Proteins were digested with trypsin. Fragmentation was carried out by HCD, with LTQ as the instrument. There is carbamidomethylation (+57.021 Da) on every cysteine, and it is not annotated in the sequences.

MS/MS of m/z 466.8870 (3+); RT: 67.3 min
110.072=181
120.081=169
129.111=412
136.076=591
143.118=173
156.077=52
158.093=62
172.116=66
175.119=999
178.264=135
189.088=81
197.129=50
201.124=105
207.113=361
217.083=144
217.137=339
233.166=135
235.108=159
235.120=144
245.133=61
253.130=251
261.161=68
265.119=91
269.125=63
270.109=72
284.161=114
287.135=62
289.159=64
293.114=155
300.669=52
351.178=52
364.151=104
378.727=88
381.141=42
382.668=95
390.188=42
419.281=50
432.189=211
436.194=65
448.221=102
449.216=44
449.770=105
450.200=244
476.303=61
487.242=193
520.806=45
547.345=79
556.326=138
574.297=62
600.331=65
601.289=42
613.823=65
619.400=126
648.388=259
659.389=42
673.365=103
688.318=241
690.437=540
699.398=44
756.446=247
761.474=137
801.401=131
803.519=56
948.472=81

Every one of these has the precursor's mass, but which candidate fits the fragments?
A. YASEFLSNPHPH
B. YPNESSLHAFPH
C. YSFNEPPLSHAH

A fits best. Number of matched b and y ions: 9 for A, 3 for B and 1 for C.

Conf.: near certain, 99%
Fragment annotation: 110.072 (immonium H), 120.081 (immonium F), 136.076 (immonium Y), 156.077 (y1), 207.113 (a2), 235.108 (b2), 235.120 (y2-H2O), 253.130 (y2), 364.151 (SEF internal), 390.188 (y3), 436.194 (SNPH internal), 487.242 (y4), 601.289 (y5), 688.318 (y6), 801.401 (y7), 948.472 (y8)